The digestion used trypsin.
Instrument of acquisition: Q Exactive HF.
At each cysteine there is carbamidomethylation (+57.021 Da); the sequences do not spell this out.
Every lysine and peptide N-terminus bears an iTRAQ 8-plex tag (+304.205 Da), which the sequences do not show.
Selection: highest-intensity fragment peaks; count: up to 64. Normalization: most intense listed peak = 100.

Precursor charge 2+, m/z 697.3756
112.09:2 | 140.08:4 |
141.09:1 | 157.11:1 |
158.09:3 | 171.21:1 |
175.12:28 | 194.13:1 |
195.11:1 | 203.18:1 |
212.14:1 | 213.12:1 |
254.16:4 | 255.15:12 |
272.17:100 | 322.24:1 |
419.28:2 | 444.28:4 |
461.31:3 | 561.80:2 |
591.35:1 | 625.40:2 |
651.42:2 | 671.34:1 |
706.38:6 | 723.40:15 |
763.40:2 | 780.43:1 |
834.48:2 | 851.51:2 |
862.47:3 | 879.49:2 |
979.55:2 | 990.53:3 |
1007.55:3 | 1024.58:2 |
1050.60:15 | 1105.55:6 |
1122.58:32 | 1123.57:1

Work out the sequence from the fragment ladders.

The precursor m/z of 697.3756 at charge 2+ translates to a neutral mass of 1392.737 Da.

y fragments, read from the C-terminus, starting with one water and one proton (19.018):
y1 175.12: +156.10 = R
y2 272.17: +97.05 = P
y? 671.34: +399.17 = a stretch that the mass alone does not identify
From the last y ion to the whole peptide (MH+): 722.40 = a stretch that the mass alone does not identify

The b ladder begins at 1.007 (a proton) and is read from the N-terminus:
b1 461.31: +460.30 = R with the terminal +304.21
b3 723.40: +262.09 = a gap consistent with D + F, or M + M
b4 780.43: +57.03 = G
b5 879.49: +99.06 = V
b6 1007.55: +128.06 = Q
b7 1122.58: +115.03 = D
From the last b ion up to MH+ less water: 253.15 = a gap consistent with P + R

These steps get as far as R[gap 262.09]GVQDPR, leaving the gaps open.

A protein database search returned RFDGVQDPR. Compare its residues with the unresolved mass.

- FD: calculated 262.095, observed 262.09
Calculated mass 1392.742 Da; observed 1392.737 Da.

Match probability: 0.99
Matched peaks: 112.09 Imm-R-NH3 | 157.11 y1-H2O | 158.09 y1-NH3 | 175.12 y1 | 255.15 y2-NH3 | 272.17 y2 | 461.31 b1 | 561.80 b7++ | 591.35 b2-NH3 | 671.34 y6 | 706.38 b3-NH3 | 723.40 b3 | 763.40 b4-NH3 | 780.43 b4 | 862.47 b5-NH3 | 879.49 b5 | 979.55 a6 | 990.53 b6-NH3 | 1007.55 b6 | 1105.55 b7-NH3 | 1122.58 b7